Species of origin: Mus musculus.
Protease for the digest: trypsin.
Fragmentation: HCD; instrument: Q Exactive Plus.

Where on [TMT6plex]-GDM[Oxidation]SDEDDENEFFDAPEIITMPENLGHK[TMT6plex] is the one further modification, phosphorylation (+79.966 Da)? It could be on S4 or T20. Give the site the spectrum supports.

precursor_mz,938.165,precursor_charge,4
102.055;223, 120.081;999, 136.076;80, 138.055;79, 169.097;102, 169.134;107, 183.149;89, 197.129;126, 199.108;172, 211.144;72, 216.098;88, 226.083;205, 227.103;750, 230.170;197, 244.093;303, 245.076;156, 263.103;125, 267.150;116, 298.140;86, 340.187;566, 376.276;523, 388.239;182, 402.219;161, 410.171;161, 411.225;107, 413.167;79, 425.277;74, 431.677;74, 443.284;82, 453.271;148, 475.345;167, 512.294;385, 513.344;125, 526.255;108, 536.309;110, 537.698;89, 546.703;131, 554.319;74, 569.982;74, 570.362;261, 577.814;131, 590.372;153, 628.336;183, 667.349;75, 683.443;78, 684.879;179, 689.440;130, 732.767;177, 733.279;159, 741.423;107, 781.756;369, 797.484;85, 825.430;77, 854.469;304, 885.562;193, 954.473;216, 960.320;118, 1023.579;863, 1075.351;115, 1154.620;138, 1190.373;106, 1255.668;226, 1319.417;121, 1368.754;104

Assigned site S4: [TMT6plex]-GDM[Oxidation]S[Phospho]DEDDENEFFDAPEIITMPENLGHK[TMT6plex]. What is seen for y9 2+ at 628.336, y13 2+ at 854.469 and y9 at 1255.668 fits S4 and does not fit T20.

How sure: confident
Peak labels: 102.055 = imm. E; 120.081 = imm. F; 169.097 = internal AP; 199.108 = internal PE-CO; 216.098 = internal EN-CO; 226.083 = internal EN-H2O; 227.103 = internal PE; 230.170 = tag ion; 244.093 = internal EN; 245.076 = internal DE; 263.103 = internal FD; 298.140 = internal APE; 340.187 = internal PEI; 376.276 = y1; 402.219 = b2; 410.171 = internal FFD; 411.225 = internal APEI; 413.167 = internal DAPE; 453.271 = internal PEII; 512.294 = y7 2+; 554.319 = internal PEIIT; 569.982 = y13 3+; 570.362 = y3; 577.814 = y8 2+; 628.336 = y9 2+; 683.443 = y4; 684.879 = y10 2+; 741.423 = y11 2+; 797.484 = y5; 854.469 = y13 2+; 960.320 = b6; 1023.579 = y7; 1075.351 = b7; 1154.620 = y8; 1190.373 = b8; 1255.668 = y9; 1319.417 = b9; 1368.754 = y10